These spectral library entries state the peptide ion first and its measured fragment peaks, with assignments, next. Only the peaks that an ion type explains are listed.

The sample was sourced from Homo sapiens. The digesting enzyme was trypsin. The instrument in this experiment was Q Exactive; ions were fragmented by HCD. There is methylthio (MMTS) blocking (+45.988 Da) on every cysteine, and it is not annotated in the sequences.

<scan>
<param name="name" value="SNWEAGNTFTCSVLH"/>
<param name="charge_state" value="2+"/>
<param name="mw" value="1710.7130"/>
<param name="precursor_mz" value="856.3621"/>
<mass>120.081 156.077 159.092 202.083 269.160 316.127 371.141 388.160 500.178 705.300 852.381 1124.482 1195.529</mass>
<I>30 48 100 41 13 14 10 34 10 12 15 32 40</I>
<annotation>"imm. F" "y1" "imm. W" "b2" "y2" "internal WE" "b3-NH3" "b3" "b4-NH3" "y6" "y7" "y10" "y11"</annotation>
</scan>
Match confidence: 0.99

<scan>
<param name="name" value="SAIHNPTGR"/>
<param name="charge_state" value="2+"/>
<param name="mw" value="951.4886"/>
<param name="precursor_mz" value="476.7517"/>
<mass>70.066 86.097 110.072 131.081 159.076 175.119 223.155 251.149 252.109 341.174 381.223 397.716 409.220 413.211 430.241 523.260 544.283 681.342 794.421</mass>
<I>11 100 81 13 22 34 4 8 24 84 13 18 17 3 73 10 69 52 8</I>
<annotation>"imm. P" "imm. L/I" "imm. H" "a2" "b2" "y1" "internal IH-CO" "internal IH" "internal HN" "y6 2+" "a4" "y7 2+" "b4" "y4-NH3" "y4" "b5" "y5" "y6" "y7"</annotation>
</scan>
Match confidence: 0.98